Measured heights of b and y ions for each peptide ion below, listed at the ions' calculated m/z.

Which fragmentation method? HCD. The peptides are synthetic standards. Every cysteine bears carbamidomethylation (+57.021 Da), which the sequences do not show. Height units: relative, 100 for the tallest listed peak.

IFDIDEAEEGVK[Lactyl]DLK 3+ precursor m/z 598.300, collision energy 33
147.113	28	y1+
260.197	43	y2+
261.160	28	b2+
375.224	40	y3+
376.187	62	b3+
575.340	78	y4+
604.298	15	b5+
674.408	18	y5+
731.430	100	y6+
733.340	22	b6+
860.472	63	y7+
989.515	25	y8+

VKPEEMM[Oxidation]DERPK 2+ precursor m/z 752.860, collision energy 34
228.171	7	b2+
244.166	5	y2+
400.267	5	y3+
529.309	20	y4+
639.279	100	y10++
703.326	14	y11++
791.372	9	y6+
922.412	11	y7+
1051.455	13	y8+
1180.497	6	y9+
1277.550	35	y10+

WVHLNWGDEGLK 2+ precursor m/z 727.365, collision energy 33
147.113	47	y1+
260.197	8	y2+
317.218	26	y3+
423.214	68	b3+
446.261	38	y4+
536.298	9	b4+
561.288	6	y5+
584.791	100	y10++
618.309	29	y6+
634.325	10	y11++
650.341	4	b5+
804.389	31	y7+
836.420	4	b6+
918.432	80	y8+
1008.469	7	b8+
1031.516	72	y9+
1137.511	3	b9+
1168.575	47	y10+
1194.533	5	b10+
1307.617	4	b11+

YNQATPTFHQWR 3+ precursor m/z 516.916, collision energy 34
175.119	23	y1+
278.114	25	b2+
313.662	17	y4++
361.198	22	y2+
387.196	13	y5++
406.172	5	b3+
437.720	13	y6++
486.246	93	y7++
489.257	35	y3+
536.770	25	y8++
572.288	4	y9++
626.316	46	y4+
773.384	36	y5+
874.432	31	y6+
971.485	100	y7+
1072.532	15	y8+
1143.569	11	y9+

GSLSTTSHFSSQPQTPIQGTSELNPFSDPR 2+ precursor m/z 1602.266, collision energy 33
175.119	10	y1+
272.172	100	y2+
718.352	7	y6+
771.363	5	b8+
832.395	3	y7+
918.432	11	b9+
1005.464	3	b10+
1092.496	3	b11+
1220.554	10	b12+
1657.818	4	y15+
1983.977	6	y18+

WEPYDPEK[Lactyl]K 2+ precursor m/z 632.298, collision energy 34
147.113	18	y1+
316.129	16	b2+
347.229	38	y2+
474.737	22	y7++
476.271	3	y3+
573.324	100	y4+
688.351	21	y5+
851.415	16	y6+
948.467	54	y7+
1077.510	3	y8+

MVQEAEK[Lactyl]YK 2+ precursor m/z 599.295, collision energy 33
147.113	18	y1+
231.116	45	b2+
310.176	50	y2+
320.171	1	y4++
355.690	6	y5++
359.175	18	b3+
420.211	2	y6++
484.240	4	y7++
488.217	5	b4+
510.292	76	y3+
533.774	1	y8++
559.254	1	b5+
639.335	44	y4+
688.297	1	b6+
710.372	88	y5+
839.415	100	y6+
888.413	1	b7+
967.473	87	y7+
1066.542	24	y8+

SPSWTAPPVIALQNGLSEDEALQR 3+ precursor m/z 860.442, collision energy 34
175.119	74	y1+
185.092	21	b2+
272.124	6	b3+
303.178	14	y2+
416.262	17	y3+
458.203	5	b4+
487.299	17	y4+
616.341	41	y5+
630.288	30	b6+
727.341	8	b7+
731.368	26	y6+
878.465	9	y16++
923.462	90	b9+
947.443	100	y8+
1036.546	18	b10+
1060.527	31	y9+
1107.583	20	b11+
1117.548	53	y10+
1231.591	67	y11+
1359.650	23	y12+
1472.734	11	y13+

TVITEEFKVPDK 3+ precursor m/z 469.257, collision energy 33
147.113	24	y1+
201.123	46	b2+
262.140	15	y2+
314.207	2	b3+
359.193	100	y3+
367.216	4	y6++
431.737	3	y7++
458.261	29	y4+
496.258	6	y8++
546.782	37	y9++
586.356	13	y5+
603.324	15	y10++
652.858	1	y11++
733.424	27	y6+
862.467	32	y7+
991.509	29	y8+
1092.557	26	y9+

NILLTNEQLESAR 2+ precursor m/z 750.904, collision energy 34
175.119	26	y1+
228.134	83	b2+
246.156	4	y2+
333.188	19	y3+
341.218	45	b3+
454.302	2	b4+
462.231	13	y4+
555.350	1	b5+
575.315	13	y5+
637.341	3	y11++
703.373	22	y6+
832.416	16	y7+
946.459	33	y8+
1047.506	100	y9+
1160.591	80	y10+
1255.653	5	b11+
1273.675	67	y11+

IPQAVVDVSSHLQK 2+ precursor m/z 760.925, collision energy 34
147.113	43	y1+
211.144	37	b2+
275.171	11	y2+
339.203	17	b3+
388.255	11	y3+
410.240	29	b4+
509.308	20	b5+
525.314	23	y4+
612.346	13	y5+
655.857	12	y12++
699.378	28	y6+
704.383	65	y13++
798.447	32	y7+
913.474	77	y8+
1012.542	100	y9+
1111.611	59	y10+
1133.595	12	b11+
1182.648	84	y11+
1310.706	18	y12+